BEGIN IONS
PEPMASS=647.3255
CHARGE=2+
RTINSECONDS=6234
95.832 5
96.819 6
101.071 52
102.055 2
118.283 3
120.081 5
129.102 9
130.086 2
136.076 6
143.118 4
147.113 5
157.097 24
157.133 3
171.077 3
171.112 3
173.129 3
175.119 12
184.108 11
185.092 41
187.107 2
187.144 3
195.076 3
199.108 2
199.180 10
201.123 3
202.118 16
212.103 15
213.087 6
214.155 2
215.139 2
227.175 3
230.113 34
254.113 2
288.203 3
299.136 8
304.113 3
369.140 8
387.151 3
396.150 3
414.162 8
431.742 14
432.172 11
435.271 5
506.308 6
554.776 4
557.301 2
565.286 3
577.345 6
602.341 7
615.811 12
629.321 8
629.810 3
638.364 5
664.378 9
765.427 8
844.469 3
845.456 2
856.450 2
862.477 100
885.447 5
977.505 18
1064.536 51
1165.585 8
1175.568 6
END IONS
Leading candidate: (+57.02)-ATSDPTSAAFLR
ID confidence: 0.85
Alternatives: other 0.15
PTMs: carbamidomethylation on the N-terminus
Formula: C55H88N16O20
Neutral mass: 1292.636 Da
Peak identities:
  101.071 a1
  120.081 imm F
  171.112 internal PT-28
  175.119 y1
  185.092 internal DP-28
  199.108 internal PT
  202.118 a2
  212.103 b2-18
  213.087 internal DP
  230.113 b2
  288.203 y2
  299.136 b3-18
  304.113 internal TSD
  414.162 b4-18
  431.742 y8^2
  432.172 b4
  435.271 y3
  506.308 y4
  577.345 y5
  664.378 y6
  765.427 y7
  844.469 y8-18
  845.456 y8-17
  862.477 y8
  977.505 y9
  1064.536 y10
  1165.585 y11

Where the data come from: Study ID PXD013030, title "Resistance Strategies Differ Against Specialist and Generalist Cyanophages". Conditions of this sample: organism: Synechococcus; treatment: cyanophage infection. The protein sample was treated with trypsin for digestion. These are HCD spectra acquired on Q Exactive.